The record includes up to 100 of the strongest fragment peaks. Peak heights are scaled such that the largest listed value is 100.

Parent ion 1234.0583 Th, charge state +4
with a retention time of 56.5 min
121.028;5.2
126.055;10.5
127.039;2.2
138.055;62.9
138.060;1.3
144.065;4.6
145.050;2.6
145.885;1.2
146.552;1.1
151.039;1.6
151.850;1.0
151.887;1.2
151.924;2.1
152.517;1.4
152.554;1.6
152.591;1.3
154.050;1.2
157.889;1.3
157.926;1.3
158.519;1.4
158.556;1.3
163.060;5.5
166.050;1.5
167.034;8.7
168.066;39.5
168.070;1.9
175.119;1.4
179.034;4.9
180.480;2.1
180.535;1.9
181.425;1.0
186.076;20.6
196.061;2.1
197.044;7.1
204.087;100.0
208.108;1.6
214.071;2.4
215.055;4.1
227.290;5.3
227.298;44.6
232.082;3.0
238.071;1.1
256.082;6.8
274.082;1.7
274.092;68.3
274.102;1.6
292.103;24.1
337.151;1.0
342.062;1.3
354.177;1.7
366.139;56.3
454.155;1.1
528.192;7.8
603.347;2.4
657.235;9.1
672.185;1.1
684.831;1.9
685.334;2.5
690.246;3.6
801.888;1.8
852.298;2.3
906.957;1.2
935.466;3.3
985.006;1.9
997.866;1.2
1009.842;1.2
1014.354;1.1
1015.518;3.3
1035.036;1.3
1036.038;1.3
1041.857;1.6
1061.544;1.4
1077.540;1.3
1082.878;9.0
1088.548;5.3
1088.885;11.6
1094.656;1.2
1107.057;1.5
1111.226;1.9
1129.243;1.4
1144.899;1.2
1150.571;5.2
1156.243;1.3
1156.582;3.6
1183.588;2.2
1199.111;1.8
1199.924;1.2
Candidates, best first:
1. QPQPN[+1872.6505]VSELVVGPLPHPSYM[+15.9949]RDVTVER (confidence 90%)
Formula: C205H330N42O95S; Mass error: +0.8 ppm; Matched intensity: 69%; Bond coverage: 9 of 26; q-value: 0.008; Residues the ladder does not order: Q1-Q3, P4-V6, S7-V10, P13-L14, P15-H16, P17-D22, V23-E26
Annotated peaks:
138.055,ox HexNAc fragment
144.065,ox HexNAc fragment
168.066,ox HexNAc-2H2O
175.119,y1
186.076,ox HexNAc-H2O
204.087,ox HexNAc
208.108,b2-H2O
274.092,ox NeuAc-H2O
292.103,ox NeuAc
337.151,b3-NH3
354.177,b3
366.139,ox HexHexNAc
528.192,ox Hex2HexNAc
603.347,y5
657.235,ox HexHexNAcNeuAc
684.831,y11++
685.334,y11++ isotope
801.888,y13++
906.957,y15++
935.466,y16++
985.006,y17++
1088.548,Y1+++
1088.885,Y1+++ isotope
1156.243,Y2+++
1156.582,Y2+++ isotope
1199.111,y21++

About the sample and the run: The sample was sourced from Homo sapiens. Proteolytic enzyme: trypsin. Acquisition details: instrument Orbitrap Exploris 480, fragmentation HCD.